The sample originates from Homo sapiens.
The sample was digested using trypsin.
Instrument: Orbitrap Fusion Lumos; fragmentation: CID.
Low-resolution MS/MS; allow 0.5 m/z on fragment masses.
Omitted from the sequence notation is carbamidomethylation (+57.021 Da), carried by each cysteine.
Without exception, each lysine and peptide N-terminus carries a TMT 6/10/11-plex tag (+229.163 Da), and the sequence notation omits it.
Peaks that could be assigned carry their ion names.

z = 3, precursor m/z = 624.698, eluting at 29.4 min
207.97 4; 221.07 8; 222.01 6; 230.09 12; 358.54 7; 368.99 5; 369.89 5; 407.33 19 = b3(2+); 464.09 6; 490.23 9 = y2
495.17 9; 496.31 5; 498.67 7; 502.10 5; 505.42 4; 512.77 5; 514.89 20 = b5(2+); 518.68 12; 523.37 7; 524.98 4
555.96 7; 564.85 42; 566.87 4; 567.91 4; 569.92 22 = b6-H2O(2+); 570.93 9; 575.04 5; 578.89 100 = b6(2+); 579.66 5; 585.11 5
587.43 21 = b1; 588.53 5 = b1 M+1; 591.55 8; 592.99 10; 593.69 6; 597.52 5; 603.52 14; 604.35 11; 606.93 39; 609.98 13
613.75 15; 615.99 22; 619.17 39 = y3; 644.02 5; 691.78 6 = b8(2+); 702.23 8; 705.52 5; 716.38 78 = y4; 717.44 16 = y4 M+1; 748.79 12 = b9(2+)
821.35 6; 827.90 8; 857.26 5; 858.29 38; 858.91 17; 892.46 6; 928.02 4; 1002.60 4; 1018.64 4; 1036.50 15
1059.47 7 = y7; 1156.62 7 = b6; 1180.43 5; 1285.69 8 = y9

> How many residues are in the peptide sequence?
A total of 10 residues.

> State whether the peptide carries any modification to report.
No, nothing to report.

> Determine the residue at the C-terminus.
Lysine (K)

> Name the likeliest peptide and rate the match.
#1 KPENTQPENK (99%)